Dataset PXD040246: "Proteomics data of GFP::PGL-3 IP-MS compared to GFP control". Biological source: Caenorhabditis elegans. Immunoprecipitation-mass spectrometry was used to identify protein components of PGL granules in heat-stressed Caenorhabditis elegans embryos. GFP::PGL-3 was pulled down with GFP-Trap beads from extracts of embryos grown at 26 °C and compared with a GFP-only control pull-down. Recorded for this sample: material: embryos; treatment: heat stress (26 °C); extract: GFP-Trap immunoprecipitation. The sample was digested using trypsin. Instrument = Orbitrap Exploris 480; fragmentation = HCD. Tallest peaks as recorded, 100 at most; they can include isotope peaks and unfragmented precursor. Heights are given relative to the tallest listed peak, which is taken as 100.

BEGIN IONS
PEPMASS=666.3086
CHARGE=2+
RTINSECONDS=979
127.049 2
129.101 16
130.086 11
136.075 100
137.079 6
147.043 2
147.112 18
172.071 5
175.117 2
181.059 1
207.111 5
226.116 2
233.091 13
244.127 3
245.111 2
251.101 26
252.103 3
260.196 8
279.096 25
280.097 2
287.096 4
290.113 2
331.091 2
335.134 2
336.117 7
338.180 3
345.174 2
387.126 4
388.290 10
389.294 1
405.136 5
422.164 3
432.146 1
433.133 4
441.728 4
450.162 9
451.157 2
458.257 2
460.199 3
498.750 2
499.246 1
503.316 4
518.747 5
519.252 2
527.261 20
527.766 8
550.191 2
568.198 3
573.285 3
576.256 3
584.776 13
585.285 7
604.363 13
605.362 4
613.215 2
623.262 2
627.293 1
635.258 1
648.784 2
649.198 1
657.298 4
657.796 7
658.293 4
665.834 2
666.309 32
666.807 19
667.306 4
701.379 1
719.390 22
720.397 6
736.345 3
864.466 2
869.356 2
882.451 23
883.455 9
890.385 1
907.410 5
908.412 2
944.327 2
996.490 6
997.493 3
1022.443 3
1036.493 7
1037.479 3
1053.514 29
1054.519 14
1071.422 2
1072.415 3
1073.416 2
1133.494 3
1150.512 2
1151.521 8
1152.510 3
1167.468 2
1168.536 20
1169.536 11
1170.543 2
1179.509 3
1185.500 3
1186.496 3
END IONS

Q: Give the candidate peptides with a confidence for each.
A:
- YDGNYDTDKIK, near certain

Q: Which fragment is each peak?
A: 147.11: y1, 260.20: y2, 388.29: y3, 503.32: y4, 604.36: y5, 719.39: y6, 882.45: y7, 441.73: y7^2, 996.49: y8, 498.75: y8^2, 1053.51: y9, 527.26: y9^2, 1168.54: y10, 584.78: y10^2, 279.10: b2, 336.12: b3, 450.16: b4, 944.33: b8, 1072.42: b9, 1185.50: b10, 129.10: y1-18, 130.09: y1-17, 701.38: y6-18, 1036.49: y9-17, 518.75: y9-17^2, 1151.52: y10-17, 576.26: y10-17^2, 432.15: b4-18, 433.13: b4-17, 251.10: a2, 422.16: a4, 657.30: prec-18^2, 657.80: prec-17^2, 666.31: prec^2, 172.07: int. GN, 244.13: int. DK, 287.10: int. DGN, 335.13: int. GNY, 345.17: int. TDK, 458.26: int. TDKI, 460.20: int. DTDK, 136.08: immonium Y, 137.08: immonium Y+i, 252.10: a2+i, 280.10: b2+i, 389.29: y3+i, 519.25: y9-17^2+i, 527.77: y9^2+i, 605.36: y5+i, 658.29: prec-17^2+i, 666.81: prec^2+i, 667.31: prec^2+2i, 720.40: y6+i, 883.46: y7+i, 997.49: y8+i, 1054.52: y9+i, 1073.42: b9+i, 1169.54: y10+i, 1170.54: y10+2i, 1186.50: b10+i

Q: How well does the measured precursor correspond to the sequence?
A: We calculate m/z 666.3093, so the error is -1.1 ppm.